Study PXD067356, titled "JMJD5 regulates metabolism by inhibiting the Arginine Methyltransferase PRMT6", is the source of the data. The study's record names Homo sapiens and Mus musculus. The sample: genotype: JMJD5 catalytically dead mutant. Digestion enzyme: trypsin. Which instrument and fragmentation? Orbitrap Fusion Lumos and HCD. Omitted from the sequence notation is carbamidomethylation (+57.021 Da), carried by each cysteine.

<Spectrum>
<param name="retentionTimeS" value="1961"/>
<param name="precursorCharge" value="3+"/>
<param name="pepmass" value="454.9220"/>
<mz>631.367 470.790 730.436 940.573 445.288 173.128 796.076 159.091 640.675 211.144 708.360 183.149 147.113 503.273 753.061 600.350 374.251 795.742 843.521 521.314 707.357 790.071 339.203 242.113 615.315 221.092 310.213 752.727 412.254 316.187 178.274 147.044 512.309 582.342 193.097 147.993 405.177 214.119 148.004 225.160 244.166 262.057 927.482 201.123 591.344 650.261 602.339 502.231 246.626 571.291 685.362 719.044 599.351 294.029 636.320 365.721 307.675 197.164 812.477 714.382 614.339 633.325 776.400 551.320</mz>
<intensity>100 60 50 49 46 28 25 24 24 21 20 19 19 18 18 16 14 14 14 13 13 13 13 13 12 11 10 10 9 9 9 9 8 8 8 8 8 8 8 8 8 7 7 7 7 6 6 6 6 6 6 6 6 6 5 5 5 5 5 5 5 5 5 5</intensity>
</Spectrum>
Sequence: YGTTPLVWAARK
Conf.: almost certain
Close rivals: none found
Modifications: none; Precursor mass error: -1.0 ppm; Precursor neutral mass: 1361.744 Da; Residues whose order the peaks leave open: A10-R11
Peak annotations: [(147.11, "y1+"), (159.09, "immonium W"), (183.15, "PL-CO internal"), (193.10, "a2+"), (211.14, "PL internal"), (221.09, "b2+"), (307.68, "y5-NH3++"), (310.21, "PLV internal"), (316.19, "y5++"), (365.72, "y6++"), (374.25, "y3+"), (405.18, "b4-H2O+"), (445.29, "y4+"), (470.79, "y8++"), (502.23, "b5-H2O+"), (512.31, "y9-H2O++"), (521.31, "y9++"), (591.34, "y11-H2O++"), (600.35, "y11++"), (614.34, "y5-NH3+"), (615.32, "b6-H2O+"), (631.37, "y5+"), (633.33, "b6+"), (714.38, "b7-H2O+"), (730.44, "y6+"), (843.52, "y7+"), (940.57, "y8+")]